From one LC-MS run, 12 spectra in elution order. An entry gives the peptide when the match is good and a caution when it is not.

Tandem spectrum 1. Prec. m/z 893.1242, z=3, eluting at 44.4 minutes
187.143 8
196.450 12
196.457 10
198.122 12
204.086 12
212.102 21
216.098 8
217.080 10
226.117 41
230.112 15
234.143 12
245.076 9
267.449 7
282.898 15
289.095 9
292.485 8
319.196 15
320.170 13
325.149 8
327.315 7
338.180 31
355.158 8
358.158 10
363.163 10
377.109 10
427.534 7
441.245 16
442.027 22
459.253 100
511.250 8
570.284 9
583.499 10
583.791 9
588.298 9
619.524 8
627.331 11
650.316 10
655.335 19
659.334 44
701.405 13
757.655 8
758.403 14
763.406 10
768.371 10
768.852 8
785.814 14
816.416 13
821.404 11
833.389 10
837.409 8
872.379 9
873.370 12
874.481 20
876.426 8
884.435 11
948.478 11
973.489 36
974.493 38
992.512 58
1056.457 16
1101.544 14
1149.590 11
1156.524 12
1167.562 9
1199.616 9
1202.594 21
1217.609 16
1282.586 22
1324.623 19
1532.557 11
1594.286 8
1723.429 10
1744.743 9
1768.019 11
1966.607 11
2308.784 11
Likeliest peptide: SLHPSQLTQPQTRTQSQVAEPQSK as its M+1 isotope
How sure: likely
Other possibilities: SLHPSQLTQPQ[Deamidated]TRTQSQVAEPQSK (long shot)
Source protein: Cingulin like 1 (CGNL1, A0A671YK15)
Peaks accounted for, assuming the first:
internal QP-CO 198.12
internal TQ-H2O 212.10
internal SQ 216.10
internal QP 226.12
internal TQ 230.11
y2 234.14
b3-H2O 320.17
b3 338.18
internal EPQ 355.16
y4-H2O 441.25
y4 459.25
y5-H2O 570.28
y5 588.30
b6 650.32
internal PSQLTQ 655.34
y6 659.33
y7 758.40
b7 763.41
y17-H2O²⁺ 948.48
y9 973.49
b9-H2O 974.49
b9 992.51
y10 1101.54
b11-H2O 1199.62
y11 1202.59
b11 1217.61

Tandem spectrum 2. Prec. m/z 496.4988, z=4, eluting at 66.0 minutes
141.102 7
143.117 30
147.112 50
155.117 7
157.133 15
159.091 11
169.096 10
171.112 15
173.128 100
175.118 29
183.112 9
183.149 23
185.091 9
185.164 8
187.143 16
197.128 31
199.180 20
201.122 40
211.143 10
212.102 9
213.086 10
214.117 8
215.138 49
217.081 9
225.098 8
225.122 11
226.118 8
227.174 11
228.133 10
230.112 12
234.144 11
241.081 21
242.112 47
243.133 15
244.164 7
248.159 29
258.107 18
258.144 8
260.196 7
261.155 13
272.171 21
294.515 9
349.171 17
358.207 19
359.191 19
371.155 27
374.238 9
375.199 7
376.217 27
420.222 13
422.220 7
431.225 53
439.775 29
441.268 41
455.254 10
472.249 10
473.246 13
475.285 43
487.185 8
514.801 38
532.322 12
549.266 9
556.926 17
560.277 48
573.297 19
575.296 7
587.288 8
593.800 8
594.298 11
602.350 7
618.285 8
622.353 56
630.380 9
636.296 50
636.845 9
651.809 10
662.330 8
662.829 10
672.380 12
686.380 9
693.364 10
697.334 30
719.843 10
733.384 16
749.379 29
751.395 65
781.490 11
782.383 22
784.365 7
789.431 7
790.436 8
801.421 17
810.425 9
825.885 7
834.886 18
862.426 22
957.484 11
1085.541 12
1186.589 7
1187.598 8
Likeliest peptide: LSLTEDHTQFLHSNPSR as its M+1 isotope
How sure: near certain
Source protein: Tripartite motif-containing protein 16-like (A0A671TRN1)
Peaks accounted for:
a2 173.13
y1 175.12
b2-H2O 183.11
b2 201.12
y6²⁺ 349.17
y4 473.25
y14³⁺ 556.93
y5 560.28
y10²⁺ 593.80
y10²⁺ 13C 594.30
y11²⁺ 662.33
y11²⁺ 13C 662.83
y6 697.33
y12²⁺ 719.84
y13²⁺ 784.37
y7 810.43
y14-H2O²⁺ 825.89
y14²⁺ 834.89
y8 957.48
y9 1085.54
y10 1186.59
y10 13C 1187.60

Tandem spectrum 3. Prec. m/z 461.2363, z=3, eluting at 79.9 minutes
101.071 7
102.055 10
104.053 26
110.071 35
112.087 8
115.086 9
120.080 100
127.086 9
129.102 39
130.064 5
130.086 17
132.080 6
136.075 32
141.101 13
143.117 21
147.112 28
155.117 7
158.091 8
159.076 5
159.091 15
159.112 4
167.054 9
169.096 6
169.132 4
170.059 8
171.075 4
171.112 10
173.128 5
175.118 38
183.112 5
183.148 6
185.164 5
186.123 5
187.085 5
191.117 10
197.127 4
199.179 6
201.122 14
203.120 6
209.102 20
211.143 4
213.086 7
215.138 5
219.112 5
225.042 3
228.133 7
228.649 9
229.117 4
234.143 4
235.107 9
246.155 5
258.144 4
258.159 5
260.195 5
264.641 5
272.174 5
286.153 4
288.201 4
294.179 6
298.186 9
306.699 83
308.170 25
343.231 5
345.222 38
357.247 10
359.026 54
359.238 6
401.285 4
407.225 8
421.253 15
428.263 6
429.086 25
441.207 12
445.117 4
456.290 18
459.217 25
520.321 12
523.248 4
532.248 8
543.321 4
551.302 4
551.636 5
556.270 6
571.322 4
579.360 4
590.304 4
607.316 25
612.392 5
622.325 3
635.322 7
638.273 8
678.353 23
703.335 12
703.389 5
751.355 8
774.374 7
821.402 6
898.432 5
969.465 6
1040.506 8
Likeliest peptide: KGGESPFAFDGIR as its M+1 isotope
How sure: near certain
Source protein: Plectin (pleca, A0A671YRC3)
Peaks accounted for:
Imm-E 102.06
Imm-R-NH3 112.09
Imm-F 120.08
y1-NH3 158.09
b2-NH3 169.10
y1 175.12
b2 186.12
y2 288.20
y3 345.22
b5-H2O 441.21
b5 459.22
b6 556.27
y5 607.32
y6 678.35
b7 703.34
b8 774.37

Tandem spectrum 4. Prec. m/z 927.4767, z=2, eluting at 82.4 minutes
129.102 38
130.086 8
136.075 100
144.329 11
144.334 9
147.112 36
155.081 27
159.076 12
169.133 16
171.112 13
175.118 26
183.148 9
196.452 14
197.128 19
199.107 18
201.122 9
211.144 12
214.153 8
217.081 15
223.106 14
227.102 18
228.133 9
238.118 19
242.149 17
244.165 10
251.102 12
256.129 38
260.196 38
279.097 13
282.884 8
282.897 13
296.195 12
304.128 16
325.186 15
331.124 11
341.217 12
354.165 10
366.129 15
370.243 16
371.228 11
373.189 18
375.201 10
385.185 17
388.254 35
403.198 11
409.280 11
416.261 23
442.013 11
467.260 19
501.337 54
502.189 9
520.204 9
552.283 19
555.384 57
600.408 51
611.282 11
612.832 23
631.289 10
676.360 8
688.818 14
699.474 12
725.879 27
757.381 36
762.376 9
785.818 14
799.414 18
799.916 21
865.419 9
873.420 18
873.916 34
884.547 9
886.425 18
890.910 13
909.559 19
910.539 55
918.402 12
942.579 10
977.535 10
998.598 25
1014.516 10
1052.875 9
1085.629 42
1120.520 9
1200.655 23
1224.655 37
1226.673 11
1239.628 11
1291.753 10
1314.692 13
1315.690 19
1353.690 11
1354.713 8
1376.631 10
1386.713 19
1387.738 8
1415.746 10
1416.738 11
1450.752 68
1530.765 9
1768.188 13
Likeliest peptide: GPTFPEPLKEPEDLQR as its M+1 isotope
How sure: near certain
Source protein: Uroporphyrinogen decarboxylase (UROD, A0A671WWX7)
Peaks accounted for:
b2 155.08
y1 175.12
a3 228.13
b3-H2O 238.12
b3 256.13
internal LKE 371.23
a4 375.20
b4-H2O 385.19
b4 403.20
y3 416.26
b6-H2O 611.28
y10²⁺ 612.83
y12²⁺ 725.88
y6 757.38
y13²⁺ 799.41
y13²⁺ 13C 799.92
y7 886.43
y8 1014.52
y10 1224.66
y11 1353.69
y12 1450.75

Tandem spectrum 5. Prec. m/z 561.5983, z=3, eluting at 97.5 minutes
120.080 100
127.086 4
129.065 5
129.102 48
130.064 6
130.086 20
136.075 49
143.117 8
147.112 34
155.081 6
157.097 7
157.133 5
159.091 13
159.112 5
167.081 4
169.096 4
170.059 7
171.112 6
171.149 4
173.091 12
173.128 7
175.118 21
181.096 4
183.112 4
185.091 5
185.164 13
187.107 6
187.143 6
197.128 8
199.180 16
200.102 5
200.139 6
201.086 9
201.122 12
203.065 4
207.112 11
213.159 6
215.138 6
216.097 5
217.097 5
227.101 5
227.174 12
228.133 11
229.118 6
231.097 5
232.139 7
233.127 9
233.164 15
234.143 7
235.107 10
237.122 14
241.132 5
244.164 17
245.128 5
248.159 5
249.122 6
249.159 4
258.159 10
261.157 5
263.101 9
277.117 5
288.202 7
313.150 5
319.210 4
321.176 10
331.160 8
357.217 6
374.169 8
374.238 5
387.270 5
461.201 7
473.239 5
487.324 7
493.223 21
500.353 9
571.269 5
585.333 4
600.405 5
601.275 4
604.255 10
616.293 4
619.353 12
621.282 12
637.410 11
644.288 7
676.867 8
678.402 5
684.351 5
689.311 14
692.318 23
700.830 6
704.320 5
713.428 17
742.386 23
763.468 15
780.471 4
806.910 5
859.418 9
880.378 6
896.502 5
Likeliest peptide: SPFEVEIGMAQGDSSK as its M+1 isotope
How sure: near certain
Source protein: Filamin A (flna, A0A671TIY6)
Peaks accounted for:
Imm-F 120.08
y1-H2O 129.10
y1-NH3 130.09
y1 147.11
a2 157.10
b2-H2O 167.08
b2 185.09
y2 234.14
y3 321.18
internal PFE 374.17
b4 461.20
internal PFEV 473.24
y5 493.22
y6-NH3 604.26
y6 621.28
b6 689.31
y7 692.32
b8 859.42
y9 880.38

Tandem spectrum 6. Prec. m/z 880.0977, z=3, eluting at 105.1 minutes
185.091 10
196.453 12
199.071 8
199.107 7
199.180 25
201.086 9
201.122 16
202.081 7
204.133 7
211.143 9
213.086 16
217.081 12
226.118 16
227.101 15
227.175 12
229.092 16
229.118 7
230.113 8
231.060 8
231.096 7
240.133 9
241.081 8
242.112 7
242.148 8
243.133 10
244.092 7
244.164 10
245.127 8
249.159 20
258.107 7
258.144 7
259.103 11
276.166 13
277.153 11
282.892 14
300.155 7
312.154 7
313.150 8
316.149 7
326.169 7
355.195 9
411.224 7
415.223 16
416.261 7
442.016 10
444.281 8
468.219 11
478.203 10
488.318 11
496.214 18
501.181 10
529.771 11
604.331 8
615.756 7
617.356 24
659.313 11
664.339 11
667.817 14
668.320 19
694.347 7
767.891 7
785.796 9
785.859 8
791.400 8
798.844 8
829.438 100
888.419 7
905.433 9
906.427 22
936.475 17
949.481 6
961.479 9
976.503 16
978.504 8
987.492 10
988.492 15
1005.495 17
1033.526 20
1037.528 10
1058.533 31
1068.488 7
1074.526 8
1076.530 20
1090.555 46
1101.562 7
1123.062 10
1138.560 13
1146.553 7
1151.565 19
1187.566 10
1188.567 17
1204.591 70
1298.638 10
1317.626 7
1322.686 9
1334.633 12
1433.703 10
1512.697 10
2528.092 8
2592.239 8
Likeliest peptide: EASAHPVVDVASNGVNGGFPDELVTR as its M+1 isotope
How sure: likely
Other possibilities: EASAHPVVDVASN[Deamidated]GVNGGFPDELVTR (long shot); EASAHPVVDVASNGVN[Deamidated]GGFPDELVTR (long shot)
Source protein: Ubiquitin C-terminal hydrolase L3 (LMO7, A0A671UZP1)
Peaks accounted for, assuming the first:
internal PD-CO 185.09
b2 201.09
internal VT 201.12
internal SN 202.08
internal PD 213.09
internal NGG 229.09
internal ASA 230.11
internal VAS-H2O 240.13
internal EL 243.13
internal FP 245.13
internal VAS 258.14
internal SNG 259.10
y2 276.17
internal PVVD 411.22
y7²⁺ 415.22
a5 468.22
b5-H2O 478.20
y4 488.32
b5 496.21
b11-H2O²⁺ 529.77
y5 617.36
b14²⁺ 667.82
b14²⁺ 13C 668.32
b8 791.40
y7 829.44
b9-H2O 888.42
b9 906.43
y8 976.50
b10-H2O 987.49
b10-H2O 13C 988.49
b10 1005.50
y9 1033.53
b11-H2O 1058.53
b11 1076.53
y10 1090.56
y11-NH3 1187.57
y11-NH3 13C 1188.57
y11 1204.59
b14 1334.63
b15 1433.70

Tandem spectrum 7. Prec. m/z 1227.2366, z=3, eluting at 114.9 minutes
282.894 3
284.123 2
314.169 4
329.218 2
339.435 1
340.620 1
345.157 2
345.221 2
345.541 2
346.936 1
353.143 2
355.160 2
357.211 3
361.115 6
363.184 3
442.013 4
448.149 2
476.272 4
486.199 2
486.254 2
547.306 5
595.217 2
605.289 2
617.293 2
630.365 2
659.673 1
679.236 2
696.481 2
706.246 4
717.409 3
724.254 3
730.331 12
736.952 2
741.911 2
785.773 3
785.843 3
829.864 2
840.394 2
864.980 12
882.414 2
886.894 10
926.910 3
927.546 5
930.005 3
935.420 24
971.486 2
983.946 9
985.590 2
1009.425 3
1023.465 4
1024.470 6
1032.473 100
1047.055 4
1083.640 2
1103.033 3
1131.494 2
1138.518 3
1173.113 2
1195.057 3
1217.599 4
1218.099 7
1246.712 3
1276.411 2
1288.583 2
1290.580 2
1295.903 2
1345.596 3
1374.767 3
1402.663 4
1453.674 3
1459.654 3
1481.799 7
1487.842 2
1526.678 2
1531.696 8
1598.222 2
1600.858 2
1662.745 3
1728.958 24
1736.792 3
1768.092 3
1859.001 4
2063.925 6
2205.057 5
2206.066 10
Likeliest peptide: ATALEMGTTIDADLPDPPPPSEPEEESEEERGLR as its M+1 isotope
How sure: very likely
Source protein: Calpain 9 (CAPN9, A0A671TLG5)
Peaks accounted for:
internal ALE 314.17
a4 329.22
y3 345.22
b4 357.21
b5 486.25
internal PPPPSE 605.29
b6 617.29
y5 630.37
y12²⁺ 730.33
y13-H2O²⁺ 785.84
y15²⁺ 886.89
y16-NH3²⁺ 926.91
y16²⁺ 935.42
b10-H2O 971.49
y17²⁺ 983.95
y18-H2O²⁺ 1023.47
y18²⁺ 1032.47
y20²⁺ 1138.52
y21²⁺ 1195.06
b13 1290.58
y24²⁺ 1345.60
y12 1459.65
y28²⁺ 1531.70
y18 2063.93

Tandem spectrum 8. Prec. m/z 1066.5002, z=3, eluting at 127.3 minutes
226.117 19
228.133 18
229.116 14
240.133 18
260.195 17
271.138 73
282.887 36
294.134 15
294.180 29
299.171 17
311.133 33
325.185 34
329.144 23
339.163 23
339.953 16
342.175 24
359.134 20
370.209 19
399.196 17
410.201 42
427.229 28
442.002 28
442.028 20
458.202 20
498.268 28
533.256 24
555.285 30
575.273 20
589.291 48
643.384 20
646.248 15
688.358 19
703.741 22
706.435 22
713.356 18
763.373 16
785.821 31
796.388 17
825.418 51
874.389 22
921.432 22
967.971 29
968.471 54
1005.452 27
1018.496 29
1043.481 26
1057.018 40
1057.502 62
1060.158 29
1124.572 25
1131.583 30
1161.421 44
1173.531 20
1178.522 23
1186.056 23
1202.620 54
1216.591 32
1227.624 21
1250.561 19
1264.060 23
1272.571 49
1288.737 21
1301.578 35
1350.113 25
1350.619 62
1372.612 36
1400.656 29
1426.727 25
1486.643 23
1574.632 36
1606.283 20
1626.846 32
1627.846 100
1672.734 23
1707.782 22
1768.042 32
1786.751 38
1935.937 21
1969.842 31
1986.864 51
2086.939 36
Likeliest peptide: AAQAGVGVGDWVVSIDNANAEDMTHVEAQNK as its M+1 isotope
How sure: long shot
Other possibilities: AAQAGVGVGDWVVSIDN[Deamidated]ANAEDMTHVEAQNK (long shot)
Peaks accounted for, assuming the first:
internal AGV 228.13
b3 271.14
internal EAQ-H2O 311.13
internal EAQ 329.14
b4 342.18
internal GDW 359.13
b5 399.20
internal VGDW 458.20
b6 498.27
b7 555.29
y5 589.29
y6 688.36
y7 825.42
y19²⁺ 1043.48
y9 1057.50
precursor-H2O³⁺ 1060.16
y21²⁺ 1186.06
y11 1301.58
y25²⁺ 1350.11
y25²⁺ 13C 1350.62
y12 1372.61
y13 1486.64
y16 1786.75
y18-NH3 1969.84
y18 1986.86

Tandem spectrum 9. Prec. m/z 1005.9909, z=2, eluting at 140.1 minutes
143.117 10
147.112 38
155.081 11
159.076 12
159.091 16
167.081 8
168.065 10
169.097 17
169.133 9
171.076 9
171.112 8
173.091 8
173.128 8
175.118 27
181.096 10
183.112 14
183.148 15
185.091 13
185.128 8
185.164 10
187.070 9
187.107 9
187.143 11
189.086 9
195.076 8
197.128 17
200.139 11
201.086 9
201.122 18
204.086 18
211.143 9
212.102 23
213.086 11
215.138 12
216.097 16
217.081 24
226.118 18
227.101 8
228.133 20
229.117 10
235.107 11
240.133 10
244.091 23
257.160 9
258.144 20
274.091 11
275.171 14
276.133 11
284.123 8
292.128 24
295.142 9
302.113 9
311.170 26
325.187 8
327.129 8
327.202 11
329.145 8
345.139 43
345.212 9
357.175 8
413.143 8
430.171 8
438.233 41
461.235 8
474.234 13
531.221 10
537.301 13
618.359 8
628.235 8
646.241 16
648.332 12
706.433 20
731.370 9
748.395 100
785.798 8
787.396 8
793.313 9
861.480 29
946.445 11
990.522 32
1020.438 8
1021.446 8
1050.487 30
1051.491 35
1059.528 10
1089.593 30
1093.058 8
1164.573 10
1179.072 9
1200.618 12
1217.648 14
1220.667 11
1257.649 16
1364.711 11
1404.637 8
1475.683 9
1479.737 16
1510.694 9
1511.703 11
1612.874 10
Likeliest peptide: TDQWDFQVELPNVYQK as its M+1 isotope
How sure: near certain
Source protein: SKI3 subunit of superkiller complex (SKIC3, A0A671Y6Z5)
Peaks accounted for:
y1 147.11
Imm-W 159.09
a2 189.09
b2 217.08
y2-H2O 257.16
y2-NH3 258.14
y2 275.17
internal PNV 311.17
internal LPN 325.19
b3-H2O 327.13
b3 345.14
internal QVE 357.18
internal DQW 430.17
y3 438.23
internal PNVY 474.23
b4 531.22
y4 537.30
b5-H2O 628.24
b5 646.24
y6-NH3 731.37
y6 748.40
b6 793.31
y7 861.48
y15-NH3²⁺ 946.45
y8 990.52
b8 1020.44
b8 13C 1021.45
y9 1089.59
y10-NH3 1200.62
y10 1217.65
y11 1364.71
y12 1479.74

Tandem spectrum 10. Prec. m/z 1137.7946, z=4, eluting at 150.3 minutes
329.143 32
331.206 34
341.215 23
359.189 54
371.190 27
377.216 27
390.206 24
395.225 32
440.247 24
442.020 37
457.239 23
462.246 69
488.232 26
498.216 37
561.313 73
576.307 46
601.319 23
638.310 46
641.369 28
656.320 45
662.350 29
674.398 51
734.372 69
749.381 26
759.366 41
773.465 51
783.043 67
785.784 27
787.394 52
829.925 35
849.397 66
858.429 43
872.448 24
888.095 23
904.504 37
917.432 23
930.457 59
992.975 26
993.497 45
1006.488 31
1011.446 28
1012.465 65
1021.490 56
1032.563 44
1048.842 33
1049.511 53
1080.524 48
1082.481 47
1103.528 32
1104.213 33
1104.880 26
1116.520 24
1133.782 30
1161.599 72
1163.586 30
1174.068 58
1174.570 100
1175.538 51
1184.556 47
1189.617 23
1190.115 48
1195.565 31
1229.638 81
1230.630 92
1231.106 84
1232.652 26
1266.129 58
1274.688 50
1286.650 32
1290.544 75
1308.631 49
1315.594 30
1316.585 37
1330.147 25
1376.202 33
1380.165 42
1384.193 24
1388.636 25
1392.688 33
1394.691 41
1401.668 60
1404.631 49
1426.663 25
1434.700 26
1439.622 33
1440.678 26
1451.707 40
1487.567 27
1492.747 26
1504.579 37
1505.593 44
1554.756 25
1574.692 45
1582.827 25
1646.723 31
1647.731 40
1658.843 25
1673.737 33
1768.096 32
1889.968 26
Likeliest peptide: KHEAFESDLAAHQDRVEQIAAIAQELNELDYYDSASVNTR as its M+1 isotope
How sure: long shot
Other possibilities: KHEAFESDLAAHQDRVEQIAAIAQELN[Deamidated]ELDYYDSASVNTR (long shot); KHEAFESDLAAHQDR[Deamidated]VEQIAAIAQELNELDYYDSASVNTR (long shot); KHEAFESDLAAHQDRVEQ[Deamidated]IAAIAQELNELDYYDSASVNTR (long shot)
Peaks accounted for, assuming the first:
internal AQE 329.14
internal EQI 371.19
y3 390.21
y9-NH3²⁺ 498.22
y5 576.31
y7 734.37
b20³⁺ 759.37
b21³⁺ 783.04
y8 849.40
y9 1012.47
b28³⁺ 1048.84
b21²⁺ 1174.07
b21²⁺ 13C 1174.57
y10 1175.54
b22²⁺ 1230.63
b23²⁺ 1266.13
y11 1290.54
b24²⁺ 1330.15
b25²⁺ 1394.69
y14 1646.72
y14 13C 1647.73

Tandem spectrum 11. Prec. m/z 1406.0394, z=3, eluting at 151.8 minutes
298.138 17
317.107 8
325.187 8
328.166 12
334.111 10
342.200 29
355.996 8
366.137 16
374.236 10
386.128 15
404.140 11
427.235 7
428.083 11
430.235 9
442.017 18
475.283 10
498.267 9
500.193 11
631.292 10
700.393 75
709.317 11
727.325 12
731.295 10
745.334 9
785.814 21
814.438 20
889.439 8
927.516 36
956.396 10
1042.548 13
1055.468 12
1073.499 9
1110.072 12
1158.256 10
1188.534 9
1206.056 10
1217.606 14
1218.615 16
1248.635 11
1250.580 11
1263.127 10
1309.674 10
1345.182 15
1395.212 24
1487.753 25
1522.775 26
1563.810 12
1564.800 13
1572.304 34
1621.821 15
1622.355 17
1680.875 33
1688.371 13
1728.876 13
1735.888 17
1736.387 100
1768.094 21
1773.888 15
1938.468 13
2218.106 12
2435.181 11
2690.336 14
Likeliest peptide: DLISDSNPMVVANAVAALSEIAESHPNSNLLDLNPQTINK as its M+1 isotope
How sure: long shot
Other possibilities: DLISDSNPMVVAN[Deamidated]AVAALSEIAESHPNSNLLDLNPQTINK (long shot)
Peaks accounted for, assuming the first:
internal DSN 317.11
internal LNP 325.19
internal PMV 328.17
b3 342.20
y3 374.24
internal SDSN 404.14
internal PMVV 427.24
y4 475.28
b6 631.29
y6 700.39
b7-H2O 727.33
b7 745.33
y7 814.44
y8 927.52
b9-NH3 956.40
y9 1042.55
b10-NH3 1055.47
y22²⁺ 1217.61
y24²⁺ 1309.67
y25²⁺ 1345.18
y29²⁺ 1522.78
y30-NH3²⁺ 1563.81
y30²⁺ 1572.30
y31²⁺ 1621.82
y15 1680.88
y33²⁺ 1735.89
y33²⁺ 13C 1736.39
y20 2218.11

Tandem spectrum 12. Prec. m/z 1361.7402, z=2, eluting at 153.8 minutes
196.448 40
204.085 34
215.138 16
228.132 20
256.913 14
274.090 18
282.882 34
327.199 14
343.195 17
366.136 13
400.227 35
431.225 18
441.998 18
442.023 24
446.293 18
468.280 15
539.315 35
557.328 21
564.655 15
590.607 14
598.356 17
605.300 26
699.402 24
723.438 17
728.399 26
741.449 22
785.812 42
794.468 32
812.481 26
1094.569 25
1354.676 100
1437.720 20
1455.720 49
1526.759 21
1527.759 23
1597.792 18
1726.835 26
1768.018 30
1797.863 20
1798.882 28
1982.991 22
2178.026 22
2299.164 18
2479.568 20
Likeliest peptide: TISALAIAALAEAATPYGIESFDSVLK
How sure: very likely
Source protein: Splicing factor 3B subunit 1 (SF3B1, A0A671YK81)
Peaks accounted for:
b2 215.14
internal AIAA 327.20
internal SALA 343.20
internal PYGI 431.23
y4 446.29
b5-H2O 468.28
b6-H2O 539.32
b6 557.33
b8-H2O 723.44
b8 741.45
b9-H2O 794.47
b9 812.48
y10 1094.57
y12 1354.68
y13-H2O 1437.72
y13 1455.72
y14 1526.76
y14 13C 1527.76
y15 1597.79
y16 1726.84
y17 1797.86

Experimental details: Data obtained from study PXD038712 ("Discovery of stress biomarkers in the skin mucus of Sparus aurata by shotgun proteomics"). Species sampled: Sparus aurata. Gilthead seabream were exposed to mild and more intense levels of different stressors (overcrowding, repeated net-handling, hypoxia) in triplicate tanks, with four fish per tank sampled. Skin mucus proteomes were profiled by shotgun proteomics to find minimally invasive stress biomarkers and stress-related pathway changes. Protease: trypsin. Measurements were performed with Q Exactive as the instrument.